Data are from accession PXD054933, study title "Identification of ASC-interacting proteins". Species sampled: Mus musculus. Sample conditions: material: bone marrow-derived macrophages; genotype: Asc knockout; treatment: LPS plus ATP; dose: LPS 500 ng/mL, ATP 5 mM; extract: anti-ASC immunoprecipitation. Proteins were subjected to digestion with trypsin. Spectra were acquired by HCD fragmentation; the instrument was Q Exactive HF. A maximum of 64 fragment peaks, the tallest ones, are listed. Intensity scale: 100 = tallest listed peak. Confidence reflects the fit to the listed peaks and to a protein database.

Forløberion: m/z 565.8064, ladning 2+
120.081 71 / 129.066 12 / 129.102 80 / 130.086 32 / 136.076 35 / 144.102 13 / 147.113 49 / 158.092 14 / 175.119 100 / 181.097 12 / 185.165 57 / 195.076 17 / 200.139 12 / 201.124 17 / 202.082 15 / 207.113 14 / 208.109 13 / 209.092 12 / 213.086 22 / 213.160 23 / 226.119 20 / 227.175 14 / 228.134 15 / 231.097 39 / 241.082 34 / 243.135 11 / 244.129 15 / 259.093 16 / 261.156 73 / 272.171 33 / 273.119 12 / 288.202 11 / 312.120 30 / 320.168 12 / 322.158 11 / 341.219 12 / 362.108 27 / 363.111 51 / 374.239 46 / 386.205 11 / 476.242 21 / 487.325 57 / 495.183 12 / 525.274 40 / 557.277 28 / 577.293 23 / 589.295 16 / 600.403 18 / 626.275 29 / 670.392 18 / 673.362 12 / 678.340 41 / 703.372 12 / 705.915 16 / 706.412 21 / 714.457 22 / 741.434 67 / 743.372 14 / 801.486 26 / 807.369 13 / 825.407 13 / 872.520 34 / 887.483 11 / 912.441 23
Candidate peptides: {"EEASNILLNK": "99%"}
Modified residues: none; Monoisotopic mass: 1129.5979 Da; Mass error: +0.3 ppm; Intensity explained: 37%; Backbone bonds with an ion: 8 of 9; Source protein: Unconventional myosin-If (Myo1f, P70248)
Peaks accounted for:
129.102  y1-H2O
130.086  y1-NH3
147.113  y1
231.097  a2
241.082  b2-H2O
244.129  y2-NH3
259.093  b2
261.156  y2
273.119  int ASN
312.120  b3-H2O
341.219  int NIL
374.239  y3
386.205  int ASNI
487.325  y4
600.403  y5
626.275  b6-H2O
714.457  y6
801.486  y7
872.520  y8